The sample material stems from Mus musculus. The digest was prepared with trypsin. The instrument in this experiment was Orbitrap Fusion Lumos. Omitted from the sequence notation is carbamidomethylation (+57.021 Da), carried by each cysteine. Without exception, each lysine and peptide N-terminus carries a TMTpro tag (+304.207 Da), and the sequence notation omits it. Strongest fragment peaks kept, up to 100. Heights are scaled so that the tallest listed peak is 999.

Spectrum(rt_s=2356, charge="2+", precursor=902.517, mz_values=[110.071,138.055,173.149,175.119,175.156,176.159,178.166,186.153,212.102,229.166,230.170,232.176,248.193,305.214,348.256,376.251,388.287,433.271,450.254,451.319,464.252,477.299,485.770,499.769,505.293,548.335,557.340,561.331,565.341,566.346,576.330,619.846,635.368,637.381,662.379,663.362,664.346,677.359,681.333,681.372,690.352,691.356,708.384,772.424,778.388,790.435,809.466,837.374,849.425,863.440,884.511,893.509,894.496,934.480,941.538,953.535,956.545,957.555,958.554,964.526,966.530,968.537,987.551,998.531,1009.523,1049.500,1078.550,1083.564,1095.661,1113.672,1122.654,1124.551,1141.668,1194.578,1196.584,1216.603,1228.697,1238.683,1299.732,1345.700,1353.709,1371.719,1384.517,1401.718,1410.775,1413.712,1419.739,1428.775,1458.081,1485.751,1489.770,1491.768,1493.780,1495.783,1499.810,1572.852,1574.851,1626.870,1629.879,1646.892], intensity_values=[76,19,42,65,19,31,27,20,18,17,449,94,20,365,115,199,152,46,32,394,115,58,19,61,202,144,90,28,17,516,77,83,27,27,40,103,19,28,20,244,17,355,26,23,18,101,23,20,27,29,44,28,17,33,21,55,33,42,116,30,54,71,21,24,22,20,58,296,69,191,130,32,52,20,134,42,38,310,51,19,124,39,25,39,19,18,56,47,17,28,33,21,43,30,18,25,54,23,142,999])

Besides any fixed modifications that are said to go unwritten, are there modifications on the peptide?
Yes. To report: deamidation on N6.

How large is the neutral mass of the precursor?
1803.019 Da, the result of (m/z minus 1.00728) times 2.

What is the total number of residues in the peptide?
Number of residues: 8.

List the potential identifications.
AEADKN[Deamidated]DK - 0.99

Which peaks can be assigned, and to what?
| m/z | ion |
|---|---|
| 305.21 | whole tag |
| 348.26 | a1 |
| 376.25 | b1 |
| 451.32 | y1 |
| 477.30 | a2 |
| 505.29 | b2 |
| 548.34 | a3 |
| 557.34 | y4++ |
| 566.35 | y2 |
| 576.33 | b3 |
| 619.85 | b6++ |
| 663.36 | y3-H2O |
| 664.35 | y3-NH3 |
| 677.36 | b7++ |
| 681.37 | y3 |
| 691.36 | b4 |
| 778.39 | int(DKN[Deamidated]D) |
| 893.51 | precursor-H2O++ |
| 1095.66 | y4-H2O |
| 1113.67 | y4 |
| 1228.70 | y5 |
| 1238.68 | b6 |
| 1299.73 | y6 |
| 1353.71 | b7 |
| 1410.78 | y7-H2O |
| 1428.78 | y7 |

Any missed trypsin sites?
1, after K5.

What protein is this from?
Heat shock protein HSP 90-alpha (Hsp90aa1, P07901), residues 651 to 658 (shared; other genes: 1).

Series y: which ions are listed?
y1, y2, y3, y4, y5, y6 and y7.

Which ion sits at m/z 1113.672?
The signal at m/z 1113.672 is annotated y4: the last 4 residues (KNDK), charge 1+.